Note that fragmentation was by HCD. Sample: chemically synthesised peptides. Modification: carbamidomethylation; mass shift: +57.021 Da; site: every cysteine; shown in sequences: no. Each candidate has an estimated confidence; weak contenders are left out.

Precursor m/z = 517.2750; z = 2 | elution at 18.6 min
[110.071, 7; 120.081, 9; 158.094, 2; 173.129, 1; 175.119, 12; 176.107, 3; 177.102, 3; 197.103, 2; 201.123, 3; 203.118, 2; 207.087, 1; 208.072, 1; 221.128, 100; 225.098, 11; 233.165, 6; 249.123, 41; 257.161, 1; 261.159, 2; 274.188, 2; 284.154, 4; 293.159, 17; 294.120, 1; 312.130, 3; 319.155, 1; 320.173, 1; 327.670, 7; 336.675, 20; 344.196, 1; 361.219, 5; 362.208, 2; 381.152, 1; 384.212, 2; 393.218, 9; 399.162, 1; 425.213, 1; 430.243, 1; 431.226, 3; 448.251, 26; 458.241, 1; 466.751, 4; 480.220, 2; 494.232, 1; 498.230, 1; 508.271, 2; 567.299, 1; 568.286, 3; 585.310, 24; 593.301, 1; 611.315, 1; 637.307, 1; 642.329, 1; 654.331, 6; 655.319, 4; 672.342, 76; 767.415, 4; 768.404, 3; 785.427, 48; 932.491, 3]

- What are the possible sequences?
  TFISHSSVR
Match probability: 99%

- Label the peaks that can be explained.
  {"221.128": "a2", "672.342": "y6", "785.427": "y7", "249.123": "b2", "448.251": "y4", "585.310": "y5", "336.675": "y6++", "293.159": "y5++", "175.119": "y1", "225.098": "internal SH", "120.081": "immonium F", "393.218": "y7++", "327.670": "y6-H2O++", "110.071": "immonium H", "233.165": "internal FI-CO", "654.331": "y6-H2O", "361.219": "y3", "767.415": "y7-H2O", "655.319": "b6-H2O", "466.751": "y8++", "284.154": "y5-H2O++", "568.286": "b5-H2O", "201.123": "internal IS", "768.404": "y7-NH3", "932.491": "y8", "312.130": "internal SHS", "431.226": "b4-H2O", "197.103": "internal SH-CO", "508.271": "prec-H2O++", "274.188": "y2", "158.094": "y1-NH3", "384.212": "y7-H2O++", "362.208": "b3", "261.159": "internal FI", "567.299": "y5-H2O", "425.213": "internal ISHS", "344.196": "b3-H2O", "399.162": "internal SHSS", "173.129": "internal IS-CO", "294.120": "internal SHS-H2O", "430.243": "y4-H2O", "257.161": "y2-NH3", "458.241": "y8-NH3++", "207.087": "internal SH-H2O"}

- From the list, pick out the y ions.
  y1, y2, y3, y4, y5, y6, y7 and y8.

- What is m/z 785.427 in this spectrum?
  The ion y7 accounts for m/z 785.427: the last 7 residues (ISHSSVR), charge 1+.

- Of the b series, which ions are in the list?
  b2 and b3.